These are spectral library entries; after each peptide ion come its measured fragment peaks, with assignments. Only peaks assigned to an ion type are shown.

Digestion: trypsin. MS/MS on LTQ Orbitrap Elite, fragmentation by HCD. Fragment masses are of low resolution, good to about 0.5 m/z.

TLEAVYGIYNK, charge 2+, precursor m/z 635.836
129.15 8 y1-H2O
136.04 7 immonium Y
147.11 6 y1
187.14 100 a2
197.12 3 b2-H2O
215.14 36 b2
243.16 6 y2-H2O
261.10 10 y2
344.21 15 b3
397.23 5 b4-H2O
407.20 3 y3-NH3
415.26 15 b4
424.29 13 y3
425.24 3 y3 isotope
537.25 4 y4
594.39 21 y5
595.39 5 y5 isotope
627.03 7 p-H2O++
740.39 3 y6-NH3
757.44 37 y6
758.43 13 y6 isotope
856.51 19 y7
857.49 9 y7 isotope
927.64 29 y8
928.63 11 y8 isotope
1038.56 5 y9-H2O
1056.58 46 y9
1057.63 18 y9 isotope
Estimated confidence: 99%